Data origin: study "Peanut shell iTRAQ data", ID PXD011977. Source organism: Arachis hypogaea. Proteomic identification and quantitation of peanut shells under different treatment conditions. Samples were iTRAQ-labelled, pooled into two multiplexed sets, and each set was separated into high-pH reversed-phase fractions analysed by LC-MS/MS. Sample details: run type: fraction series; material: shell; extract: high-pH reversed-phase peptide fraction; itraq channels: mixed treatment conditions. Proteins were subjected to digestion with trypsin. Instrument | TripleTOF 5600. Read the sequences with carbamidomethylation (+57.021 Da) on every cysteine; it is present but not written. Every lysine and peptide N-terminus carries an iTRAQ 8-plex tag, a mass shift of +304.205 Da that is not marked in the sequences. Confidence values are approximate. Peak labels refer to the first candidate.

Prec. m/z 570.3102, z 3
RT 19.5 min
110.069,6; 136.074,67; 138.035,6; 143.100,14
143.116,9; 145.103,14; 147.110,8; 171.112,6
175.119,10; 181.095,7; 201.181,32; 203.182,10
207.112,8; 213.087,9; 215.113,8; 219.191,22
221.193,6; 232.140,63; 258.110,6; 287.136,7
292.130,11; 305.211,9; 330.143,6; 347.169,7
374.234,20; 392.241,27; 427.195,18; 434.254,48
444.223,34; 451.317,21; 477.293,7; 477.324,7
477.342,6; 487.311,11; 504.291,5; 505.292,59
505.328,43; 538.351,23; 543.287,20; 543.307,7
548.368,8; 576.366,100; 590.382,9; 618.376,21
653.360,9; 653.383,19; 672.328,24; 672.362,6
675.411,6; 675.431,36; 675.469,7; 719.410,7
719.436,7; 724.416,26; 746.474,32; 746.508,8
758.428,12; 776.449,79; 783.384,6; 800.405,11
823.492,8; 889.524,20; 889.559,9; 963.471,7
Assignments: {"136.074": "Y immonium", "171.112": "int AV", "175.119": "y1", "213.087": "int PD", "215.113": "y2-NH3", "232.140": "y2", "258.110": "int QE", "292.130": "int YQ", "305.211": "whole tag", "330.143": "y3-NH3", "347.169": "y3", "392.241": "b1", "427.195": "y4-NH3", "444.223": "y4", "477.342": "a2", "487.311": "b2-H2O", "505.328": "b2", "543.287": "y5", "548.368": "a3", "576.366": "b3", "672.328": "y6", "675.431": "b4", "746.474": "b5", "800.405": "y7", "963.471": "y8"}
Peptide matches: {"SLAVAYQEVPDGR": "99%"}
Chemical formula: C68[13C]7H121N20[15N]O24 | Calculated monoisotopic mass: 1707.9099 Da | Cleavages seen: 12 of 12 | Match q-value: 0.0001 | Measured neutral mass: 1707.909 Da